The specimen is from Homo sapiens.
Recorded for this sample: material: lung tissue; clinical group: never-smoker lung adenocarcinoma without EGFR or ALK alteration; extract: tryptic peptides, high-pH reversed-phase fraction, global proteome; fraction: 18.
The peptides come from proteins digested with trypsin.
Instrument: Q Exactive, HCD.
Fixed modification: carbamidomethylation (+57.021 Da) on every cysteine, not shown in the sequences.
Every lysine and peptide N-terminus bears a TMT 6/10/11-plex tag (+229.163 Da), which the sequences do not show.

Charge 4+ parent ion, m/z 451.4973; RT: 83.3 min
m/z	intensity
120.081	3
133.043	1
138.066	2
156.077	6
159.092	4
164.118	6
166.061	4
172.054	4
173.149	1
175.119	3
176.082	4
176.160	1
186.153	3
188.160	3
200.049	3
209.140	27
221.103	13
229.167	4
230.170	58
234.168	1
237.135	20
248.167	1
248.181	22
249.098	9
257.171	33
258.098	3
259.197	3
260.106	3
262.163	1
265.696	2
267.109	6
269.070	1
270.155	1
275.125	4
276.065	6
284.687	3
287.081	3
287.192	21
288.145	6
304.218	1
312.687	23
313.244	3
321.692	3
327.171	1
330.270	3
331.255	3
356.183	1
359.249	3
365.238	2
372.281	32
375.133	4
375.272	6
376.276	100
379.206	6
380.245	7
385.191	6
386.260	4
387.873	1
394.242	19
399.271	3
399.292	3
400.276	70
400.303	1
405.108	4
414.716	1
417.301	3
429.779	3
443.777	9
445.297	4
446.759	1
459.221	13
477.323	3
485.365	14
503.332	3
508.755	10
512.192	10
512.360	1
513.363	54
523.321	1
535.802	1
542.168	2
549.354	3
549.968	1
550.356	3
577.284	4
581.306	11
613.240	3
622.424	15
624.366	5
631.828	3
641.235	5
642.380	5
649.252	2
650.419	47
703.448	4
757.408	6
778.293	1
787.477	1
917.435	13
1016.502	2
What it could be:
* GIIHHVCDEHK	secure
Precursor error: -3.4 ppm | Share of listed intensity explained: 78% | Bond coverage: 10 of 10
Peak annotations: 133.043 immonium C(cam); 209.140 int. HV-CO; 230.170 tag ion; 237.135 int. HV; 249.098 int. EH-H2O; 257.171 y2²⁺; 259.197 a1; 260.106 int. VC; 267.109 int. EH; 275.125 int. HH; 276.065 int. CD; 287.192 b1; 312.687 y3-H2O²⁺; 321.692 y3²⁺; 359.249 y1-NH3; 372.281 a2; 375.133 int. VCD; 376.276 y1; 379.206 y4²⁺; 385.191 y7³⁺; 387.873 b8³⁺; 394.242 b5²⁺; 400.276 b2; 405.108 int. CDE; 443.777 b6²⁺; 459.221 y5²⁺; 485.365 a3; 508.755 y6²⁺; 512.192 int. HVCD; 513.363 b3; 542.168 int. CDEH; 577.284 y7²⁺; 581.306 b8²⁺; 622.424 a4; 624.366 y3-H2O; 642.380 y3; 650.419 b4; 757.408 y4; 787.477 b5; 917.435 y5; 1016.502 y6